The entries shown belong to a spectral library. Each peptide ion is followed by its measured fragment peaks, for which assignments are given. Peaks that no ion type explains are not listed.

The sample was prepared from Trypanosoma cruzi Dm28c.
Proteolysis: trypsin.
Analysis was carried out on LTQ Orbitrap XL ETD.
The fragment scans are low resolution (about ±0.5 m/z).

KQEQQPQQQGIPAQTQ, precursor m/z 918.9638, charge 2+
mz[526.17] = 10 y5-H2O+, mz[544.21] = 63 y5+, mz[545.24] = 12 y5+ isotope, mz[625.37] = 6 b5-NH3+, mz[642.37] = 11 b5+,
mz[647.42] = 5 b11++, mz[842.45] = 6 y8+, mz[867.38] = 4 b7+, mz[970.51] = 5 y9+, mz[978.48] = 3 b8-NH3+,
mz[995.43] = 8 b8+, mz[1123.48] = 13 b9+, mz[1195.51] = 24 y11+, mz[1196.50] = 14 y11+ isotope, mz[1276.67] = 7 b11-NH3+,
mz[1277.53] = 5 b11-NH3+ isotope, mz[1293.59] = 100 b11+, mz[1294.56] = 61 b11+ isotope, mz[1461.65] = 3 b13+, mz[1462.71] = 4 b13+ isotope
Assignment confidence: secure, 99%

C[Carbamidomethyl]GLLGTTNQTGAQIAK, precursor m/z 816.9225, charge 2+
mz[331.08] = 58 b3+ or y3+, mz[416.17] = 9 a4+, mz[444.20] = 13 b4+, mz[459.38] = 7 y4+, mz[584.35] = 12 b6-H2O+,
mz[587.34] = 20 y6+, mz[651.77] = 6 y13++, mz[685.30] = 7 b7-H2O+, mz[688.35] = 30 y7+, mz[689.34] = 9 y7+ isotope,
mz[708.54] = 10 y14++, mz[930.43] = 30 y9+, mz[931.47] = 13 y9+ isotope, mz[945.38] = 6 b9+, mz[1031.43] = 40 y10+,
mz[1032.46] = 14 y10+ isotope, mz[1132.51] = 22 y11+, mz[1133.52] = 11 y11+ isotope, mz[1171.55] = 20 y12-H2O+, mz[1189.55] = 100 y12+,
mz[1190.51] = 37 y12+ isotope, mz[1285.71] = 8 y13-NH3+, mz[1302.60] = 31 y13+, mz[1303.62] = 19 y13+ isotope
Assignment confidence: secure, 99%

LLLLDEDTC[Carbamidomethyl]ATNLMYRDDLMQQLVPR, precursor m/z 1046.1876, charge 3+
mz[767.78] = 27 y12++, mz[946.46] = 16 y15++, mz[984.61] = 41 y8+, mz[996.79] = 30 y16++, mz[1019.43] = 21 b17++,
mz[1112.40] = 34 y18++, mz[1163.06] = 52 y19++, mz[1220.85] = 55 y20++, mz[1285.36] = 46 y21++, mz[1342.87] = 100 y22++,
mz[1384.01] = 35 b23++, mz[1399.42] = 50 y23++, mz[1433.36] = 97 b24++, mz[1456.02] = 39 y24++
Assignment confidence: secure, 99%

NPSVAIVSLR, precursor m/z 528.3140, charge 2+
mz[195.00] = 5 b2-NH3+, mz[212.06] = 9 b2+, mz[281.08] = 18 b3-H2O+, mz[288.11] = 4 y2+, mz[375.20] = 26 y3+,
mz[380.14] = 18 b4-H2O+, mz[398.18] = 6 b4+, mz[452.18] = 12 b5-NH3+, mz[469.21] = 14 b5+, mz[470.23] = 5 b5+ isotope,
mz[471.38] = 35 y9++, mz[474.24] = 41 y4+, mz[475.23] = 5 y4+ isotope, mz[565.22] = 7 b6-NH3+, mz[582.30] = 9 b6+,
mz[587.34] = 39 y5+, mz[588.35] = 10 y5+ isotope, mz[658.40] = 100 y6+, mz[659.37] = 23 y6+ isotope, mz[664.31] = 4 b7-NH3+,
mz[681.34] = 7 b7+, mz[757.43] = 45 y7+, mz[758.39] = 13 y7+ isotope, mz[826.46] = 7 y8-H2O+, mz[844.45] = 17 y8+,
mz[845.49] = 5 y8+ isotope
Assignment confidence: secure, 99%